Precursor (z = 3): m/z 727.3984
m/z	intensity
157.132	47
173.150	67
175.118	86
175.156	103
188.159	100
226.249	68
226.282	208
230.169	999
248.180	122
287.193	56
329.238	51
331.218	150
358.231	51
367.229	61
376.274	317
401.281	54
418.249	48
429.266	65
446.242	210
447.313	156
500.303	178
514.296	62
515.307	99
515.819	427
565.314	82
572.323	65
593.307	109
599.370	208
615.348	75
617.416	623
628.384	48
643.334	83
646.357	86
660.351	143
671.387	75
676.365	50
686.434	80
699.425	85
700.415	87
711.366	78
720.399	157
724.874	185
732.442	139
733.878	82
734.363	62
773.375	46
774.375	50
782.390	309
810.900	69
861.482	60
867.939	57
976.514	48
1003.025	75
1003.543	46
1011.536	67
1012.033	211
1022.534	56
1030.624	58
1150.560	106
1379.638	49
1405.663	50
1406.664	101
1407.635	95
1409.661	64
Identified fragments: 376.274 is y1 +K[+229.1629], 447.313 is y2 +A, 617.416 is y4 +GL, 732.442 is y5 +N[+0.9840], 861.482 is y6 +E, 1150.560 is y8 +C[+57.0215]E, 1379.638 is y10 +ND, 331.218 is b1 +[+229.1629]-T, 401.281 is b3++ +LK[+229.1629], 1030.624 is b5 +ND, 515.819 is b5++, 660.351 is b7++ +C[+57.0215]E, 724.874 is b8++ +E, 782.390 is b9++ +N[+0.9840], 810.900 is b10++ +G, 773.375 is b9-H2O++, 700.415 is int(LK[+229.1629]ND), 230.169 is tag ion
Best candidate: [+229.1629]-TLK[+229.1629]NDC[+57.0215]EEN[+0.9840]GLAK[+229.1629]
Reliability: 0.99
PTMs: a TMT 6/10/11-plex tag on the N-terminus, a TMT 6/10/11-plex tag on K3, carbamidomethylation on C6, deamidation on N9 and a TMT 6/10/11-plex tag on K13 | Elemental formula: C84[13C]12H161N20[15N]3O31S | Mass error: -1.4 ppm | Backbone bonds with an ion: 9 of 12 | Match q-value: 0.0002 | Organism: Homo sapiens

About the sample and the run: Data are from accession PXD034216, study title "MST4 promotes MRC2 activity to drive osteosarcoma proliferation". In terms of species, the sample is from Homo sapiens. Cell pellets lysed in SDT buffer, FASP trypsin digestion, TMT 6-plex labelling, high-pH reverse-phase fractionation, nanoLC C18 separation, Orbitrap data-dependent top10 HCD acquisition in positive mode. The sample: strain: SaOS-2; material: osteosarcoma cells; tmt mix: MST4 overexpression and empty vector control, three replicates each. Proteolysis: trypsin. Spectra from Orbitrap Fusion, fragmentation method HCD.